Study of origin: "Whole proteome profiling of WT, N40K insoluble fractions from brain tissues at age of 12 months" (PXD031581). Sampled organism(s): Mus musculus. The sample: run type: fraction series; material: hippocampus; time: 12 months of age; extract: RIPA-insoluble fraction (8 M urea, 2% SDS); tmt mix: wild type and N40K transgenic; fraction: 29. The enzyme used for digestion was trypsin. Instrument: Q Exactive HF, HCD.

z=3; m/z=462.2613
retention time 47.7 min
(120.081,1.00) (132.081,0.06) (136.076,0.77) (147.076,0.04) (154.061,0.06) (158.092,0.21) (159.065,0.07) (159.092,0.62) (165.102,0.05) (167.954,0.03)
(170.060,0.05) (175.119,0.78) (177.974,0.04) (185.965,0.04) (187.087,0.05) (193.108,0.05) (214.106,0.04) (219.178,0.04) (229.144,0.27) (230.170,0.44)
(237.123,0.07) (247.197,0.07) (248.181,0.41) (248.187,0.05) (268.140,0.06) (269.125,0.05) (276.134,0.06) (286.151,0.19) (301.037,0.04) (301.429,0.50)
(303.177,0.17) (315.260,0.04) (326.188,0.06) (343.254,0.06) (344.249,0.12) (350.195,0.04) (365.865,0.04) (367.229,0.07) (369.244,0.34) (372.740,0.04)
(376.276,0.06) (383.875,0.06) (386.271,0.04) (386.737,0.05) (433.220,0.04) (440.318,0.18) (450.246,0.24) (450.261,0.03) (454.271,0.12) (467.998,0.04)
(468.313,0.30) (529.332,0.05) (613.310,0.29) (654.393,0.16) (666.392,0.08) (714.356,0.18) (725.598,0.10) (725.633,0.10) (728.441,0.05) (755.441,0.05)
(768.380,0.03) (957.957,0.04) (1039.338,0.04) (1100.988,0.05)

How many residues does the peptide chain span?
It contains 8 residues.

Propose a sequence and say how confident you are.
[TMT6plex]-RVWTYFQR 0.99

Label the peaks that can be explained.
* 120.081 = immonium F
* 136.076 = immonium Y
* 158.092 = y1-NH3
* 159.092 = immonium W
* 175.119 = y1
* 230.170 = cleaved tag
* 276.134 = internal FQ
* 286.151 = y2-NH3
* 303.177 = y2
* 386.271 = b1
* 386.737 = b4++
* 433.220 = y3-NH3
* 450.246 = y3
* 468.313 = b2-NH3
* 613.310 = y4
* 654.393 = b3-NH3
* 714.356 = y5
* 755.441 = b4-NH3

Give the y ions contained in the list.
y1, y2, y3, y4 and y5.

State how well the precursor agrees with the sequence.
Against the calculated m/z of 462.2611, the error is +0.5 ppm.

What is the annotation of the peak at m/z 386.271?
m/z 386.271 corresponds to b1, i.e. the first residue (R), charge 1+.